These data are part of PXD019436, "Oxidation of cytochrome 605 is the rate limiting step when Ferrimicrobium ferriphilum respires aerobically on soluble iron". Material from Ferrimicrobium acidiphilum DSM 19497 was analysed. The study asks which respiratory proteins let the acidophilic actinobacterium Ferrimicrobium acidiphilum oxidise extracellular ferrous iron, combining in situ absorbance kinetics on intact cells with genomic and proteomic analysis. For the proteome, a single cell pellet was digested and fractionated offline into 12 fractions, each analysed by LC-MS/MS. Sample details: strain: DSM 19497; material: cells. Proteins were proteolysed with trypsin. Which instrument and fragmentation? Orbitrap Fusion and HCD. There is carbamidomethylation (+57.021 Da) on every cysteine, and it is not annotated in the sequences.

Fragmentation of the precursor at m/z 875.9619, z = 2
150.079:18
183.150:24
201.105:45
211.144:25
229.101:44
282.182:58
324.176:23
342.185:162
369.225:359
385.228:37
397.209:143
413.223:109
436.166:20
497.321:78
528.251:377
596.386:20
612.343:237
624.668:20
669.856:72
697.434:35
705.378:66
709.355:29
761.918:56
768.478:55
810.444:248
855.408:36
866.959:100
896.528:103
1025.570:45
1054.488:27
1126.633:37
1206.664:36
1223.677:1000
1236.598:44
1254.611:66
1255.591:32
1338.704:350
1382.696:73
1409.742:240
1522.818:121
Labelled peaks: {"183.15": "internal PL-CO", "201.11": "a(2)", "211.14": "internal PL", "229.10": "b(2)", "282.18": "internal PLA", "324.18": "b(3)-H2O", "342.19": "b(3)", "369.23": "y(3)", "385.23": "a(4)", "397.21": "internal PLAD", "413.22": "b(4)", "497.32": "y(4)", "528.25": "b(5)", "596.39": "y(5)", "612.34": "y(11)^2", "669.86": "y(12)^2", "697.43": "y(6)", "705.38": "y(13)^2", "761.92": "y(14)^2", "768.48": "y(7)", "810.44": "y(15)^2", "866.96": "parent-H2O^2", "896.53": "y(8)", "1025.57": "y(9)", "1054.49": "b(10)", "1126.63": "y(10)", "1206.66": "y(11)-NH3", "1223.68": "y(11)", "1236.60": "b(12)-H2O", "1254.61": "b(12)", "1338.70": "y(12)", "1382.70": "b(13)", "1409.74": "y(13)", "1522.82": "y(14)"}
Top candidate: MPLADPTEQATVKPPR (confidence 99%)
Mods: none; Molecular formula: C76H127N21O24S; Calculated monoisotopic mass: 1749.9084 Da; Precursor error: +0.5 ppm; Cleavages seen: 13 of 15; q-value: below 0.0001; Protein: Menaquinol-cytochrome c reductase cytochrome c subunit (qcrC, A0A0D8FWD7); Protein positions: 122-137; Order taken from the database: P14-R16